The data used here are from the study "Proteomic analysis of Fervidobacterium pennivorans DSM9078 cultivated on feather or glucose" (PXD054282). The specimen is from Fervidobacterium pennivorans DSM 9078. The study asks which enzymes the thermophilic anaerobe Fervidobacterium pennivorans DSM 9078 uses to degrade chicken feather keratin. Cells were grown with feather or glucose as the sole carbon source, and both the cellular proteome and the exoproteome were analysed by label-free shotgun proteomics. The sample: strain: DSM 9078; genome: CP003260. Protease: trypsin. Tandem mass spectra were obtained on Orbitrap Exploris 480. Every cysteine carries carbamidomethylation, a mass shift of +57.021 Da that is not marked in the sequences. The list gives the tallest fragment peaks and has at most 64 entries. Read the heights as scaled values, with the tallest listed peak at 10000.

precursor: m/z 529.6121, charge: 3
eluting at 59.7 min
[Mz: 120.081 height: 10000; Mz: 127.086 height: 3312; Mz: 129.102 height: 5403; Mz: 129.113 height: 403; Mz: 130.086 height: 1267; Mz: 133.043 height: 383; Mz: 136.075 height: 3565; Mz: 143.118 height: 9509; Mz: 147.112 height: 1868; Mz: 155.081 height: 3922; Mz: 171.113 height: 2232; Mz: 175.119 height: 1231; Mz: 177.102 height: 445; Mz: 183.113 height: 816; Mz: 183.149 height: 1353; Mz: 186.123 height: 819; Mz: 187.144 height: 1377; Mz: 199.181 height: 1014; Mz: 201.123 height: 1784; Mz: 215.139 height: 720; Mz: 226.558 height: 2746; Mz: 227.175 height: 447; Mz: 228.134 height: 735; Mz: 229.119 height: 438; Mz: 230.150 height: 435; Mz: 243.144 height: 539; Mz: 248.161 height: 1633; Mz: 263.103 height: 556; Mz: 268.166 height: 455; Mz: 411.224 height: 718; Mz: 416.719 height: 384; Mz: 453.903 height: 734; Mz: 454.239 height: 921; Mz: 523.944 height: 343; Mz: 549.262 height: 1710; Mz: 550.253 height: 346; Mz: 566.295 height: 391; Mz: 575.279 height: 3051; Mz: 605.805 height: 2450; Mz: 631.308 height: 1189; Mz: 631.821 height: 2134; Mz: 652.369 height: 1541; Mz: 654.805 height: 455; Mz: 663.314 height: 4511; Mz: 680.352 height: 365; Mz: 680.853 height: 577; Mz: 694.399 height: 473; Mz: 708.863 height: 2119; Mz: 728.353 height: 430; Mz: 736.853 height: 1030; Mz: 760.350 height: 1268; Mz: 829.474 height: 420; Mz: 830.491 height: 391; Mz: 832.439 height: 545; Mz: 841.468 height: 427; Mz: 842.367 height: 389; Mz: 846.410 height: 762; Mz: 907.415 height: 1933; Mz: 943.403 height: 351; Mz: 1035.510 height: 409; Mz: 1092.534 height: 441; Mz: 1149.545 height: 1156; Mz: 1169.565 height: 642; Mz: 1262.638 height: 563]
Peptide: GLGPLGGKFEGYYTK
Posterior probability: 0.99
Modifications: none
Formula: C75H111N17O21
Monoisotopic mass: 1585.8140 Da
Error: +0.3 ppm
Cleavages seen: 12 of 14
Neutral mass: 1585.814 Da
Interpreted peaks:
  120.081 imm(F)
  127.086 internal-GP-CO
  129.102 y1-H2O+
  130.086 y1-NH3+
  136.075 imm(Y)
  143.118 a2+
  147.112 y1+
  155.081 internal-GP
  171.113 b2+
  186.123 internal-GK
  228.134 b3+
  230.150 y2-H2O+
  243.144 internal-GGK
  248.161 y2+
  268.166 internal-LGP
  411.224 y3+
  453.903 y12+++
  454.239 y12+++ isotope
  523.944 precursor-NH3+++
  575.279 y10++
  631.308 y5+
  631.821 y11++
  680.352 y12++
  680.853 y12++ isotope
  708.863 y13++
  760.350 y6+
  907.415 y7+
  1035.510 y8+
  1092.534 y9+
  1149.545 y10+
  1262.638 y11+